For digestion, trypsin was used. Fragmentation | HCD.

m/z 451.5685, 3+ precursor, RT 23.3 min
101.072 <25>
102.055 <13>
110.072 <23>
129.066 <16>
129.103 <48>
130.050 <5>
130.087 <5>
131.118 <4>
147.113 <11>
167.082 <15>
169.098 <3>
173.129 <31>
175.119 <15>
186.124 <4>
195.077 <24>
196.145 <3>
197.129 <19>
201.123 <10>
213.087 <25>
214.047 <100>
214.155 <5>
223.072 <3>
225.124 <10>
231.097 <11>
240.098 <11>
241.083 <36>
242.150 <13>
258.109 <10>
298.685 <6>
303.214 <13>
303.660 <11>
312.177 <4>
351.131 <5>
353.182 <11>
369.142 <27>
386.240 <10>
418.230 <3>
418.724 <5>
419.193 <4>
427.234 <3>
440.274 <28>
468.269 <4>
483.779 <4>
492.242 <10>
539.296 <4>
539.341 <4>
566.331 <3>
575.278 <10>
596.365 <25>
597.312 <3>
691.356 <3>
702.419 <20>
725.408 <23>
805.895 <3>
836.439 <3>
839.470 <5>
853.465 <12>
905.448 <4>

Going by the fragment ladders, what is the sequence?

A precursor at m/z 451.5685 with charge 3+ means a neutral mass of 1351.684 Da.

y ladder as read from the C-terminus, with water plus a proton (19.018) as the base:
y1 147.113: +128.095 = K
y2 303.214: +156.101 = R
y3 440.274: +137.060 = H
y4 539.341: +99.067 = V
y5 596.365: +57.024 = G
y6 725.408: +129.043 = E
y7 853.465: +128.057 = Q
Intact peptide (MH+) less the final y ion: 499.23 = unidentified residues

That gives [499.23 Da]QEGVHRK; these steps do not settle the rest.

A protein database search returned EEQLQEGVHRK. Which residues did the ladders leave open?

Gap 499.23 -> EEQL (499.228)
Total: 1351.684 Da calculated, 1351.684 Da from the precursor.

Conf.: probable, 95%
Fragment ions:
m/z 129.103: y1-H2O
m/z 241.083: b2-H2O
m/z 440.274: y3
m/z 369.142: b3-H2O
m/z 596.365: y5
m/z 101.072: imm. Q
m/z 725.408: y6
m/z 110.072: imm. H
m/z 303.214: y2
m/z 102.055: a1
m/z 853.465: y7
m/z 147.113: y1
m/z 231.097: a2
m/z 298.685: y5++
m/z 130.087: y1-NH3
m/z 418.724: y7-NH3++
m/z 483.779: y8++
m/z 539.296: y9-NH3++
m/z 539.341: y4
m/z 418.230: y7-H2O++
m/z 427.234: y7++
m/z 836.439: y7-NH3